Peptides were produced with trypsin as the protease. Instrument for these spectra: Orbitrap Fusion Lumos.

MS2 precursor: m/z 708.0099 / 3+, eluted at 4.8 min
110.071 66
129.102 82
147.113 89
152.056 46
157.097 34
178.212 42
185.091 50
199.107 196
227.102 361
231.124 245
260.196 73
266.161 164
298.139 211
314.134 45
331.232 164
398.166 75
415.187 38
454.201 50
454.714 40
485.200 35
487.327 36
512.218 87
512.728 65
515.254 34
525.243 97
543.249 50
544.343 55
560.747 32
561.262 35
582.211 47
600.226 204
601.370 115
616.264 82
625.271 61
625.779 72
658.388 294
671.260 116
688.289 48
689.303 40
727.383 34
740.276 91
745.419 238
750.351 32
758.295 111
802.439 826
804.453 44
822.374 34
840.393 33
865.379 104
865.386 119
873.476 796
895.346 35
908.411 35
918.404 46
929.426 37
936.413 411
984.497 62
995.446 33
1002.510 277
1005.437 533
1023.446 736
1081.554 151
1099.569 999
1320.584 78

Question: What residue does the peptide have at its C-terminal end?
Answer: K = lysine.

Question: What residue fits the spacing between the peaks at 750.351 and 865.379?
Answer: The step is 115.028; aspartate (D) has residue mass 115.027 and matches it.

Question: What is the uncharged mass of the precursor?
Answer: Taking the proton mass 1.00728 off the m/z and then multiplying by 3 gives 2121.008 Da.

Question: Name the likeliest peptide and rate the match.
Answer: KHPGGGESDASPEAGSGGGGVALK
Confidence: confident, 99%
Competing matches: none in contention

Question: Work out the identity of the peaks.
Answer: 1099.569 is y13, 802.439 is y10, 873.476 is y11, 1023.446 is b11, 1005.437 is b11-H2O, 936.413 is b10, 227.102 is PE internal, 658.388 is y8, 1002.510 is y12, 745.419 is y9, 298.139 is PEA internal, 199.107 is PE-CO internal, 266.161 is b2, 331.232 is y3, 1081.554 is y13-H2O, 601.370 is y7, 865.379 is b9, 147.113 is y1, 129.102 is y1-H2O, 616.264 is b13-H2O++, 1320.584 is b14, 398.166 is PGGGE internal, 260.196 is y2, 110.071 is H immonium, 984.497 is y12-H2O, 625.271 is b13++, 544.343 is y6, 185.091 is SP internal, 918.404 is b10-H2O, 314.134 is SPE internal, 689.303 is b15++, 487.327 is y5, 485.200 is PGGGES internal, 157.097 is GV internal, 995.446 is a11, 560.747 is b12++, 750.351 is b8